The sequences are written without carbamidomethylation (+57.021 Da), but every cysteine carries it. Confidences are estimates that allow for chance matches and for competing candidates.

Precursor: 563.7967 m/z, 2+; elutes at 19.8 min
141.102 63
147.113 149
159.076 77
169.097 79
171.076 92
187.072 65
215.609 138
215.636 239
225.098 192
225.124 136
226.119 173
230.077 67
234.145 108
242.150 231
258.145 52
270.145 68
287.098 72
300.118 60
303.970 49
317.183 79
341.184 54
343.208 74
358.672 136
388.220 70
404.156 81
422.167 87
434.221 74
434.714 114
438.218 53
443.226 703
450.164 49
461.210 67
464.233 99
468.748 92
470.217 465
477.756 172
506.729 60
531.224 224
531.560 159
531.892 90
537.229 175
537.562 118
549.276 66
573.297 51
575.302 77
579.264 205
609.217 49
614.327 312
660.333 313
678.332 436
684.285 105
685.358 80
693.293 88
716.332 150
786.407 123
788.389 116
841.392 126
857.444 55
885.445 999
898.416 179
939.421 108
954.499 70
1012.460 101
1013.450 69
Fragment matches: y3 = 343.208; y5 = 573.297; y6 = 660.333; y7 = 788.389; y8 = 885.445; y8++ = 443.226; b2 = 242.150; y8-H2O++ = 434.221; y8-NH3++ = 434.714; b2-NH3 = 225.124
Proposed peptide: LQPQSTEPAR
Estimated confidence: high
Other possibilities: none close
Modifications: none
Chemical formula: C47H79N15O17
Calculated mass: 1125.5778 Da
Share of listed intensity explained: 30%
Cleavages seen: 5 of 9
Observed mass: 1125.579 Da
Another precursor seems to contribute: GGDGYVDTESK/2 at m/z 564.25, with y1 = 147.113; b3 = 230.077; y2 = 234.145; b4 = 287.098; b5 = 450.164; y4 = 464.233; y5 = 579.264; y6 = 678.332; y7 = 841.392; y8 = 898.416; y9 = 1013.450

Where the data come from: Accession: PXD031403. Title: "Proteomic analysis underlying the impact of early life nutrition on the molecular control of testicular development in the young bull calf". Species: Bos taurus. Testis tissue homogenized, digested with PreOmics iST kit; label-free DDA on Q Exactive HF-X with M-Class UPLC, C18 column, 85 min gradient. Protease used: trypsin. Acquired with HCD fragmentation.